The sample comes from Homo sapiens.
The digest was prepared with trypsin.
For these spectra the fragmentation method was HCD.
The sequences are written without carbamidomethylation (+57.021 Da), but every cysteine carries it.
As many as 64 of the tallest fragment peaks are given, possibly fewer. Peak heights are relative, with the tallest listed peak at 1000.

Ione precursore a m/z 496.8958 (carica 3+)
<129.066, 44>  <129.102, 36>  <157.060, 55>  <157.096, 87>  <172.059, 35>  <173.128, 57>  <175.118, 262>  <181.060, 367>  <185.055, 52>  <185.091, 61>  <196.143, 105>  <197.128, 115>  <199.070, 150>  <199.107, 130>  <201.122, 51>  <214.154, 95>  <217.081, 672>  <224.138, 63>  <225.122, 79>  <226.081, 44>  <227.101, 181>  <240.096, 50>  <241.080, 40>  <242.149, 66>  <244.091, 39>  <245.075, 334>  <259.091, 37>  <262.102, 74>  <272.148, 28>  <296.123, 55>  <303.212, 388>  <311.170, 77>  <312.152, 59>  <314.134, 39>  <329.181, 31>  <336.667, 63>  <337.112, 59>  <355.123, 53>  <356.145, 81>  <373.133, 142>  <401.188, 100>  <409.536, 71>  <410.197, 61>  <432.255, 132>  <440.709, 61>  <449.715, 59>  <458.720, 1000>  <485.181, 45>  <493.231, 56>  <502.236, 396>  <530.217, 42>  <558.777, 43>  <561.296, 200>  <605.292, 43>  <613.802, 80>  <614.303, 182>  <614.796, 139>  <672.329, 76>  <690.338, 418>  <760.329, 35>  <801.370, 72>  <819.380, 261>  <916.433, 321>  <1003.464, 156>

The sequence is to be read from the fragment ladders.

The 3+ precursor ion, m/z 496.8958, has neutral mass 1487.666 Da.

y ions: C-terminus first, starting mass water plus a proton (19.018):
y1 175.118: +156.100 = R
y2 303.212: +128.094 = K
y3 432.255: +129.043 = E
y4 561.296: +129.041 = E
y5 690.338: +129.042 = E
y6 819.380: +129.042 = E
y7 916.433: +97.053 = P
y8 1003.464: +87.031 = S
Delta mass, final y ion to intact peptide (MH+): 485.21 = a stretch of undetermined residues

Starting from a proton (1.007), the b series reads from the N-terminus:
b2 245.075: +244.068 = perhaps D + E (order unknown)
b3 373.133: +128.058 = Q

Joining the ladders at b 373.133 and y 1003.464: 113.08 = L/I

Putting the steps together: [244.068]QLSPEEEEKR. This is not a full sequence. Leu and Ile weigh the same, so both are written L.

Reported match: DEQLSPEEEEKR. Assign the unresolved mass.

244.068 = DE (calculated 244.070)
Its calculated mass is 1487.674 Da, and the precursor gives 1487.666.

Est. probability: 0.99
Fragment ions: y1 175.118; y2 303.212; y3 432.255; y4 561.296; y5 690.338; y6 819.380; y6^2 410.197; y7 916.433; y7^2 458.720; y8 1003.464; y8^2 502.236; y9^2 558.777; b2 245.075; b3 373.133; y4-H2O^2 272.148; y5-H2O 672.329; y5-H2O^2 336.667; y6-H2O 801.370; y6-H2O^2 401.188; y7-H2O^2 449.715; y8-H2O^2 493.231; y10-H2O^2 613.802; b3-H2O 355.123; a2 217.081; internal SP-CO 157.096; internal LS-CO 173.128; internal SP 185.091; internal PE-CO 199.107; internal LS 201.122; internal QL-CO 214.154; internal PE 227.101; internal EE-H2O 241.080; internal QL 242.149; internal EE 259.091; internal SPE-H2O 296.123; internal QLS-H2O 311.170; internal SPE 314.134; internal QLS 329.181; internal PEE 356.145